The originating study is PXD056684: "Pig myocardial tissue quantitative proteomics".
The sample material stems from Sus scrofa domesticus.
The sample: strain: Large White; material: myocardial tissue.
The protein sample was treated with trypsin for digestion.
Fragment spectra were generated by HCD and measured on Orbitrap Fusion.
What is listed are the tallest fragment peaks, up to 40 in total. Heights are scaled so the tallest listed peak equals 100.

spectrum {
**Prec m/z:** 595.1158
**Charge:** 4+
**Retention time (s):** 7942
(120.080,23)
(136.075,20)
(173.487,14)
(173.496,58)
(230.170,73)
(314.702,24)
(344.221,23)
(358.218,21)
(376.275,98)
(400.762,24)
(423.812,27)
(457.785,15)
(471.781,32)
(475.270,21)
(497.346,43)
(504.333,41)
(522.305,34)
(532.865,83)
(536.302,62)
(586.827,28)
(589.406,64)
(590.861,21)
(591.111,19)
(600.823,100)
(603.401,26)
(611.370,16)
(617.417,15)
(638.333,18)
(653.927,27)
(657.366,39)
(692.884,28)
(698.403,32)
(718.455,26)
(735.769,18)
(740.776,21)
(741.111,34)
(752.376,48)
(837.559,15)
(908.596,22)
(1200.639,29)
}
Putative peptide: [TMT6plex]-RIESLNEEIAFLK[TMT6plex]K[TMT6plex] (99%)
Modified residues: a TMT 6/10/11-plex tag on the N-terminus, a TMT 6/10/11-plex tag on K13 and a TMT 6/10/11-plex tag on K14
Bond coverage: 9 of 13
Residues the ladder does not order: R1-E3, L5-N6, L12-K13
Explained peaks: {"y(1)+": 376.275, "y(3)++": 423.812, "y(4)++": 497.346, "y(5)++": 532.865, "y(6)++": 589.406, "y(7)++": 653.927, "y(8)++": 718.455, "b(3)++": 314.702, "b(4)++": 358.218, "b(6)++": 471.781, "b(7)++": 536.302, "b(8)+": 1200.639, "b(8)++": 600.823, "b(9)++": 657.366, "b(10)++": 692.884, "b(3)-NH3+": 611.370, "b(4)-NH3+": 698.403, "p-NH3++++": 590.861, "imm F": 120.080, "whole tag": 230.170, "p-NH3++++ isotope": 591.111}
Further peaks fit a co-eluting peptide: [TMT6plex]-SASYNLSLTLQK[TMT6plex] (3+), giving b(3)+ 475.270, y(2)+ 504.333, y(3)+ 617.417, b(4)+ 638.333, b(5)+ 752.376